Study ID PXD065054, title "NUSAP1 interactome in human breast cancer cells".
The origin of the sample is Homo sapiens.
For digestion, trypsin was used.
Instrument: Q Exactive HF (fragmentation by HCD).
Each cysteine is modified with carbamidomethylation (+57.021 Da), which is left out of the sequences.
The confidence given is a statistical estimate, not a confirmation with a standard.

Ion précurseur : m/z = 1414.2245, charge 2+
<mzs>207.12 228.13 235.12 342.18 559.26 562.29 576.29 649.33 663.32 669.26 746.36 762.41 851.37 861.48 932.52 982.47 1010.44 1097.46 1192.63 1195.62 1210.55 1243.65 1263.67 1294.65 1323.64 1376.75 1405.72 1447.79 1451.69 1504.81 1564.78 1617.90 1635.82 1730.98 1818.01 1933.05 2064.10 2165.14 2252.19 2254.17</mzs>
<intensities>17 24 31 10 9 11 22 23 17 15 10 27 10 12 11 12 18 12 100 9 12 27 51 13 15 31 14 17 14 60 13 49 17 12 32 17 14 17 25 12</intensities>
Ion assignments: 562.29 [y5], 649.33 [y6], 762.41 [y7], 861.48 [y8], 932.52 [y9], 1192.63 [y11], 1263.67 [y12], 1376.75 [y13], 1447.79 [y14], 1504.81 [y15], 1617.90 [y16], 1730.98 [y17], 1818.01 [y18], 1933.05 [y19], 2064.10 [y20], 2165.14 [y21], 1243.65 [y24^2], 228.13 [b2], 342.18 [b3], 576.29 [b5], 663.32 [b6], 1010.44 [b9], 1097.46 [b10], 1210.55 [b11], 1323.64 [b12], 1451.69 [b14], 1564.78 [b15], 1635.82 [b16], 559.26 [b5-NH3], 746.36 [b7-H2O], 1405.72 [prec-NH3^2], 207.12 [internal-PH-CO], 235.12 [internal-PH], 669.26 [internal-PHSTMD]
First choice: NLNPHSTMDSILGALAPYAVLSSSNVR (0.99)
Share of listed intensity explained: 91% | Bond coverage: 19 of 26 | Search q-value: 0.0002 | Protein's organism: Homo sapiens | Order not fixed by the main ion series: N1-L2, P4-H5, P17-Y18, S23-R27